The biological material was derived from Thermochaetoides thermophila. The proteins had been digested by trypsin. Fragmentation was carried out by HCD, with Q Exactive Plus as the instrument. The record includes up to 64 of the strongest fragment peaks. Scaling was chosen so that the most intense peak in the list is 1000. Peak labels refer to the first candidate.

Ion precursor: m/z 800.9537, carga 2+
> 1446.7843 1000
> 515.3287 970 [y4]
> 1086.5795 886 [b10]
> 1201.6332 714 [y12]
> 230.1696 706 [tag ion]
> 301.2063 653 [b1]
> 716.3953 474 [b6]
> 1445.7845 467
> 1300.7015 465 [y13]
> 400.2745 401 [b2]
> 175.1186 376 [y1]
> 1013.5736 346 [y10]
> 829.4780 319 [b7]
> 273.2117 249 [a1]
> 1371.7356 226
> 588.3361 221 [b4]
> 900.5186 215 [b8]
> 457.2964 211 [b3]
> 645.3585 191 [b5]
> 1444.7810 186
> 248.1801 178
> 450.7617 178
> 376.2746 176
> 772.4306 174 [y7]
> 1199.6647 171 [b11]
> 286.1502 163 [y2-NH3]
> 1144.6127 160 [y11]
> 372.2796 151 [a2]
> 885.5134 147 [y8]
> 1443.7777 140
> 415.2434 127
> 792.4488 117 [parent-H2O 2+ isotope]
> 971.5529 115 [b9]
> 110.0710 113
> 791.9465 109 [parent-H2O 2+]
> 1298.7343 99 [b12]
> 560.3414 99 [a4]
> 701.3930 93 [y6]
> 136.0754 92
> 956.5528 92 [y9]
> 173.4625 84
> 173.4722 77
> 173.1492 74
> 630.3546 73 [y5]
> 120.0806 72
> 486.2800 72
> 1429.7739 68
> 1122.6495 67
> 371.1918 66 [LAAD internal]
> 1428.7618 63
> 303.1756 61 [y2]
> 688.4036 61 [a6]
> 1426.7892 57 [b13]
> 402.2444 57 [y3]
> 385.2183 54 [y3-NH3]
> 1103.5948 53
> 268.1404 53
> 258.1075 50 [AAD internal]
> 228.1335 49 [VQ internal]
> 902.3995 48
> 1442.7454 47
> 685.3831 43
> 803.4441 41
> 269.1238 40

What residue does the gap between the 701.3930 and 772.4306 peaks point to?
Spacing 71.0376 -> alanine (A), residue mass 71.0371.

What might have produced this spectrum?
* (tmt)-AVGMGALAADIVQR [very strong, 99%]

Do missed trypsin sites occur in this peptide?
None present.

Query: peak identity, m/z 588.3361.
What appears at m/z 588.3361 is b4, namely the first 4 residues (AVGM), charge 1+.

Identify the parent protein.
3-phytase (CTHT_0069970, G0SHG8, Chaetomium thermophilum), residues 308 to 321.

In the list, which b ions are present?
b1, b2, b3, b4, b5, b6, b7, b8, b9, b10, b11, b12 and b13.